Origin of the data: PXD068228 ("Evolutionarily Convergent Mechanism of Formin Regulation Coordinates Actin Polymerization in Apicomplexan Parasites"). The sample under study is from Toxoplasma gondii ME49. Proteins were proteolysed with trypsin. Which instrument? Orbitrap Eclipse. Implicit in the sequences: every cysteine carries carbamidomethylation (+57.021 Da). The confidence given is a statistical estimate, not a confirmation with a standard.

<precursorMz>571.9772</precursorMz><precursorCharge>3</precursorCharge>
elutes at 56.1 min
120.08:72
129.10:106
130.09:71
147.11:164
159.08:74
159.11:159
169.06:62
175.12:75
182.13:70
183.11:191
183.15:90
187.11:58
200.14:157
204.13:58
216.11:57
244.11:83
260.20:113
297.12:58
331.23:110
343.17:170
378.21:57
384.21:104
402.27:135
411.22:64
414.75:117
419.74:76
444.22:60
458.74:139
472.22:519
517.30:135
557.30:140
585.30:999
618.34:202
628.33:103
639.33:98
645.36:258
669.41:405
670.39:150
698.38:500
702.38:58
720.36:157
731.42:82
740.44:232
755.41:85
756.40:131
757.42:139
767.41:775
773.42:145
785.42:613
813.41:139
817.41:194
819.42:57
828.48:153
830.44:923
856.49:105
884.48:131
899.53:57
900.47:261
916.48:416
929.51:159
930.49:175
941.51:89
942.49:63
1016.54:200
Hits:
- RADELLSVGQQDAALK 0.99
Mods: none | Chemical formula: C72H124N22O26 | Calculated monoisotopic mass: 1712.9057 Da | Precursor error: +2.4 ppm | Intensity explained: 65% | Backbone bonds with an ion: 13 of 15 | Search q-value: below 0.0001 | Source protein: Eukaryotic initiation factor-3 subunit 10, putative (TGME49_201680, S8GP08) | Location: 13-28 | Measured neutral mass: 1712.910 Da | Order not shown by the fragments: R1-D3
Labelled peaks:
120.08:72 [?]
129.10:106 [y1-H2O]
130.09:71 [y1-NH3]
147.11:164 [y1]
159.08:74 [?]
159.11:159 [SV-CO internal]
169.06:62 [?]
175.12:75 [?]
182.13:70 [?]
183.11:191 [?]
183.15:90 [?]
187.11:58 [SV internal]
200.14:157 [?]
204.13:58 [?]
216.11:57 [?]
244.11:83 [?]
260.20:113 [y2]
297.12:58 [?]
331.23:110 [y3]
343.17:170 [b3]
378.21:57 [y7-H2O(2+)]
384.21:104 [b7-H2O(2+)]
402.27:135 [y4]
411.22:64 [?]
414.75:117 [?]
419.74:76 [?]
444.22:60 [a4]
458.74:139 [?]
472.22:519 [b4]
517.30:135 [y5]
557.30:140 [a5]
585.30:999 [b5]
618.34:202 [?]
628.33:103 [y6-NH3]
639.33:98 [?]
645.36:258 [y6]
669.41:405 [?]
670.39:150 [a6]
698.38:500 [b6]
702.38:58 [?]
720.36:157 [?]
731.42:82 [?]
740.44:232 [?]
755.41:85 [y7-H2O]
756.40:131 [?]
757.42:139 [a7]
767.41:775 [b7-H2O]
773.42:145 [y7]
785.42:613 [b7]
813.41:139 [y8-NH3]
817.41:194 [?]
819.42:57 [?]
828.48:153 [?]
830.44:923 [y8]
856.49:105 [a8]
884.48:131 [b8]
899.53:57 [?]
900.47:261 [?]
916.48:416 [?]
929.51:159 [y9]
930.49:175 [?]
941.51:89 [b9]
942.49:63 [?]
1016.54:200 [y10]